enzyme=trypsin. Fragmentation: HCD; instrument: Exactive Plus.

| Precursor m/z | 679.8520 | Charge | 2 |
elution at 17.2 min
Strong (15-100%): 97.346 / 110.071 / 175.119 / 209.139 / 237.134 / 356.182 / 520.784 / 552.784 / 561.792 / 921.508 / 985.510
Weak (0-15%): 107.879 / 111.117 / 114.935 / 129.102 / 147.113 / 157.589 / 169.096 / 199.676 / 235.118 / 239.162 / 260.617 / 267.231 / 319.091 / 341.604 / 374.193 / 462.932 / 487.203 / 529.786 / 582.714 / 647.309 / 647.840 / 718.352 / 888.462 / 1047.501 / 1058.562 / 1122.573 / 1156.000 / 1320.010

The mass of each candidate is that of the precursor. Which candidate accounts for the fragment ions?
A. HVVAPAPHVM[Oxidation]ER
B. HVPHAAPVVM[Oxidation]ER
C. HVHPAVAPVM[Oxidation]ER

C
The number of matched b and y ions is 4 for A, 5 for B and 9 for C.

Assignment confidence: almost certain
Peaks accounted for:
110.071 → imm(H)
169.096 → internal PA
175.119 → y1
209.139 → a2
235.118 → internal HP
237.134 → b2
356.182 → b3-H2O
374.193 → b3
552.784 → y10-H2O++
561.792 → y10++
647.309 → y5
718.352 → y6
888.462 → y8
921.508 → y9-CH4SO
985.510 → y9
1122.573 → y10